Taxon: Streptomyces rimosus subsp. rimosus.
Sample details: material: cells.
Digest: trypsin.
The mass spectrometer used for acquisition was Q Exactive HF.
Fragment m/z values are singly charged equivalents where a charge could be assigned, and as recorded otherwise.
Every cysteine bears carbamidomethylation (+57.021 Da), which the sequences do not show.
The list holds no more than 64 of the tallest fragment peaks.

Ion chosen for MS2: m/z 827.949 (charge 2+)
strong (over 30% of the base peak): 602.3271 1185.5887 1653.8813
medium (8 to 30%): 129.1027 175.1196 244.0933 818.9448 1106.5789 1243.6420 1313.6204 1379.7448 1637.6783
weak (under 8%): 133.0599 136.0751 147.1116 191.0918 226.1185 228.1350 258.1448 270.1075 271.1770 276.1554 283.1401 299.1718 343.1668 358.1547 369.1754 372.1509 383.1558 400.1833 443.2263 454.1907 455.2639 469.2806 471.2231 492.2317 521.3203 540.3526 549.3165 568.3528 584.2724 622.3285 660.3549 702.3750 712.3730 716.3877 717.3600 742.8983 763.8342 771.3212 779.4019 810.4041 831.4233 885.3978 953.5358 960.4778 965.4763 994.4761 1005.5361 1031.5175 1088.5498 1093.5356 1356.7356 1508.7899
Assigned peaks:
y1+ +K: 147.1116
y2+ +E: 276.1554
y4+ +TD: 492.2317
y6+ +PL: 702.3750
y8+ +FR: 1005.5361
y9+ +T: 1106.5789
y10+ +H: 1243.6420
y10++: 622.3285
y11+ +L: 1356.7356
y13++ +GA: 742.8983
b3+ +IGG: 228.1350
b4+ +A: 299.1718
b6+ +LH: 549.3165
b9+ +TFR: 953.5358
b13+: 1379.7448
b14+ +E: 1508.7899
y1-H2O+: 129.1027
y2-H2O+: 258.1448
a4+: 271.1770
a6+: 521.3203
parent-H2O++: 818.9448
Assignment: IGGALHTFRPLTDEK
Posterior probability: 99%
Elemental formula: C74H119N21O22 | Share of listed intensity explained: 23% | Bonds covered: 10 of 14 | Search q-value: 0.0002 | Protein's organism: Streptomyces rimosus | Measured neutral mass: 1653.883 Da | Order taken from the database: I1-G2, F8-R9, P10-L11, T12-D13